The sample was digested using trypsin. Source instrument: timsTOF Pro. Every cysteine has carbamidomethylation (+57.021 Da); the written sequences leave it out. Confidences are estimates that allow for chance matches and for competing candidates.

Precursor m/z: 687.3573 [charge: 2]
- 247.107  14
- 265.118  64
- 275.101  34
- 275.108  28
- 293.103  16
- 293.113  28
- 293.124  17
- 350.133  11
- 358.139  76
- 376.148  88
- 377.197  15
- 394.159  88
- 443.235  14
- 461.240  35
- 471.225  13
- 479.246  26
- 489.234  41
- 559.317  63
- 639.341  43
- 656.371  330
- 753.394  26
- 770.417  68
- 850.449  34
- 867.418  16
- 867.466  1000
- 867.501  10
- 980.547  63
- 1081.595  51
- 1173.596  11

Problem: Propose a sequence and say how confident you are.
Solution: EYTLPNPPSISR (firm)

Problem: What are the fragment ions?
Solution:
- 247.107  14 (unassigned)
- 265.118  64 (a2)
- 275.101  34 (b2-H2O)
- 275.108  28 (unassigned)
- 293.103  16 (unassigned)
- 293.113  28 (b2)
- 293.124  17 (unassigned)
- 350.133  11 (unassigned)
- 358.139  76 (unassigned)
- 376.148  88 (b3-H2O)
- 377.197  15 (y7-NH3++)
- 394.159  88 (b3)
- 443.235  14 (unassigned)
- 461.240  35 (unassigned)
- 471.225  13 (unassigned)
- 479.246  26 (unassigned)
- 489.234  41 (b4-H2O)
- 559.317  63 (y5)
- 639.341  43 (y6-NH3)
- 656.371  330 (y6)
- 753.394  26 (unassigned)
- 770.417  68 (y7)
- 850.449  34 (unassigned)
- 867.418  16 (unassigned)
- 867.466  1000 (y8)
- 867.501  10 (unassigned)
- 980.547  63 (y9)
- 1081.595  51 (y10)
- 1173.596  11 (unassigned)

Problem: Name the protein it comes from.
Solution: Complement component C7 (c7a, A0A8C7TAR4, Oncorhynchus mykiss), residues 360 to 371; the same sequence is also encoded elsewhere (other genes: 3).